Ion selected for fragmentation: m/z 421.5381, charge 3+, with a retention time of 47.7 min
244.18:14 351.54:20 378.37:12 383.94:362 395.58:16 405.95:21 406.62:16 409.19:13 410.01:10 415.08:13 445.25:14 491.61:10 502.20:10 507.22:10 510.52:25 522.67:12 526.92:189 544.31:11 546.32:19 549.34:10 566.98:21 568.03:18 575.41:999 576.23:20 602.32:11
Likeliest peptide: IPYC(cam)NAHYPK
Estimated confidence: firm
Modified residues: carbamidomethylation on C4 | Elemental formula: C58H83N15O15S | Precursor error: +0.9 ppm | Explained intensity: 84% | Precursor neutral mass: 1261.592 Da
Peak assignments:
y8++	526.92
y9++ +P	575.41
y9+++	383.94
b8++	510.52

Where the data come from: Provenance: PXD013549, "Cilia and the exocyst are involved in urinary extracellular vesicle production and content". This sample is of Canis lupus familiaris origin. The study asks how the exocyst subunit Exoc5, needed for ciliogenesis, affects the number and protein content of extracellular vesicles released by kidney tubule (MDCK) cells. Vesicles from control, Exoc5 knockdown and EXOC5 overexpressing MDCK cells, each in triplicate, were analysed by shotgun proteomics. Recorded for this sample: strain: MDCK; material: extracellular vesicles from conditioned medium; medium: MEM with 5% exosome-depleted FBS; extract: ultracentrifugation pellet, tryptic digest. The digestion used trypsin. Spectra from LTQ Orbitrap Elite. Fragment tolerance: 0.5 m/z.